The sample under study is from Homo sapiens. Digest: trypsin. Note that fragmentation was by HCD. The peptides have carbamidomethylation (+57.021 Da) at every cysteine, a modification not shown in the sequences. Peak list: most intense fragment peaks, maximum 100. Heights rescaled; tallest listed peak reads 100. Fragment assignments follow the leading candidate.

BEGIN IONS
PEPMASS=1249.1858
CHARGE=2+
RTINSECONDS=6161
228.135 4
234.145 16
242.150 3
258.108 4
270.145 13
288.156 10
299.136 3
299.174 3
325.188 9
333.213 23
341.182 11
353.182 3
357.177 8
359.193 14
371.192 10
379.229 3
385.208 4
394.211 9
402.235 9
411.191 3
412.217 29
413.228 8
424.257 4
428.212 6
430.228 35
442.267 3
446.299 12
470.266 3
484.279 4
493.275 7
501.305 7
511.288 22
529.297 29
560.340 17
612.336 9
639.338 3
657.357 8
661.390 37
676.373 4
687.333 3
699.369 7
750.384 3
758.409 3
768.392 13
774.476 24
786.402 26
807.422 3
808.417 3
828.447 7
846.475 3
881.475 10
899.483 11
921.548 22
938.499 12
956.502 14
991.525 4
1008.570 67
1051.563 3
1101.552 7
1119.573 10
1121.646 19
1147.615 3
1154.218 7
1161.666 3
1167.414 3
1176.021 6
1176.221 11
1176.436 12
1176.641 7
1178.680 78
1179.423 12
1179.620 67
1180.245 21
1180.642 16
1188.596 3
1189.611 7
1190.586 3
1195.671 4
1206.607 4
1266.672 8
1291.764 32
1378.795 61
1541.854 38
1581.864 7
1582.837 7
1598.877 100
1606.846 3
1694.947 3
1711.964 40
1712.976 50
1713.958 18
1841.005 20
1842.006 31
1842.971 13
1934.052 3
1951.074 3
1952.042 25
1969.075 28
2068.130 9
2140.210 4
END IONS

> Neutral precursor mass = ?
2496.357 Da, the result of (m/z minus 1.00728) times 2.

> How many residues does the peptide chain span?
Peptide length = 24 residues.

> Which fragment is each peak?
y2: 234.145
y3: 333.213
y4: 446.299
y5: 560.340
y6: 661.390
y7: 774.476
y8: 921.548
y9: 1008.570
y10: 1121.646
y11: 1178.680
y12: 1291.764
y13: 1378.795
y14: 1541.854
y15: 1598.877
y16: 1711.964
y17: 1841.005
y18: 1969.075
y19: 2068.130
b3: 288.156
b4: 359.193
b5: 430.228
b6: 529.297
b7: 657.357
b8: 786.402
b9: 899.483
b10: 956.502
b11: 1119.573
b12: 1206.607
y11-17: 1161.666
y15-17: 1581.864
y16-17: 1694.947
y18-18: 1951.074
y18-17: 1952.042
b3-18: 270.145
b4-18: 341.182
b5-18: 412.217
b6-18: 511.288
b7-18: 639.338
b8-18: 768.392
b9-18: 881.475
b10-18: 938.499
b11-18: 1101.552
b12-18: 1188.596
a5: 402.235
a6: 501.305
a8: 758.409
int. VQ: 228.135
int. AAV: 242.150
int. QE: 258.108
int. AVQ: 299.174
int. QEL-18: 353.182
int. VQE: 357.177
int. QEL: 371.192
int. AVQE: 428.212
int. LTNI: 442.267
y16 13C: 1712.976
y17 13C: 1842.006

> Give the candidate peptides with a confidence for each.
SSLAAVQELGYSLGISFLTNIVSK
ID confidence: 0.99

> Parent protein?
Zinc finger and BTB domain-containing protein 21 (ZBTB21, Q9ULJ3), residues 97 to 120.

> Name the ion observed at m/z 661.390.
The peak at m/z 661.390 is assigned to y6, which represents the last 6 residues (TNIVSK), charge 1+.

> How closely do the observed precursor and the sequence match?
m/z (calc) = 1249.1811; error = +3.8 ppm.

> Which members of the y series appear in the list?
y2, y3, y4, y5, y6, y7, y8, y9, y10, y11, y12, y13, y14, y15, y16, y17, y18 and y19.